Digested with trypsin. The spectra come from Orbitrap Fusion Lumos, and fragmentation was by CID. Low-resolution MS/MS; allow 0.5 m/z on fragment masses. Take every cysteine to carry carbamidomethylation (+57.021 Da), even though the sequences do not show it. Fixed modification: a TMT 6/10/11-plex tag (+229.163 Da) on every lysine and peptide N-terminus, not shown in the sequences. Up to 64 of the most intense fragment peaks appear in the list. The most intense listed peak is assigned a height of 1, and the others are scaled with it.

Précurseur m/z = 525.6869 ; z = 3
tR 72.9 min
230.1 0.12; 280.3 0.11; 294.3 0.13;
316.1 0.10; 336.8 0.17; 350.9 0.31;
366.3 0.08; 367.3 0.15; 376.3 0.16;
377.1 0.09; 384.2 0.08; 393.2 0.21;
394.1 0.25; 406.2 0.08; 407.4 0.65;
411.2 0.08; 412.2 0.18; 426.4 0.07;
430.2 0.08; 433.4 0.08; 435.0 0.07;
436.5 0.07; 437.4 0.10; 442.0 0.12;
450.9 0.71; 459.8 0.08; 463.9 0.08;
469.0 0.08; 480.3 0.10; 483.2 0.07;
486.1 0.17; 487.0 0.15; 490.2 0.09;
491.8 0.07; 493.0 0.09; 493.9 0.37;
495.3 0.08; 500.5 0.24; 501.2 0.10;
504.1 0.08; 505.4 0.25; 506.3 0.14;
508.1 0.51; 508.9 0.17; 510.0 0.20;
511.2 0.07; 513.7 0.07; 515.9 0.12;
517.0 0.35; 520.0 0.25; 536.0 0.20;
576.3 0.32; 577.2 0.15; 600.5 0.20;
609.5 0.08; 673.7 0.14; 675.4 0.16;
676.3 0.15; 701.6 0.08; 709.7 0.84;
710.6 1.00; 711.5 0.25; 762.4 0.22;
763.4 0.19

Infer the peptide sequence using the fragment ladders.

The precursor ion at m/z 525.6869 carries charge 3+, so its neutral mass is 1574.039 Da.

y ladder as read from the C-terminus, with water plus a proton (19.018) as the base:
y1 376.3: +357.3 = K(+229.16)
y2 505.4: +129.1 = E
y3 576.3: +70.9 = A
y4 675.4: +99.1 = V
y5 762.4: +87.0 = S
From the last y ion up to MH+: 812.6 = an open gap

Result: {812.6}SVAEK, incomplete where a mass is shown.

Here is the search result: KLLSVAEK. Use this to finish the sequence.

812.6: [TMT6plex]-K[TMT6plex]LL, 812.589 by calculation
Peptide mass: 1574.038 Da (calculated).

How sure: firm, 99%
Identified fragments: 376.3: y(1) | 505.4: y(2) | 576.3: y(3) | 675.4: y(4) | 762.4: y(5) | 294.3: b(1)²⁺ | 350.9: b(2)²⁺ | 407.4: b(3)²⁺ | 450.9: b(4)²⁺ | 500.5: b(5)²⁺ | 536.0: b(6)²⁺ | 600.5: b(7)²⁺ | 520.0: precursor-H2O³⁺ | 577.2: y(3) M+1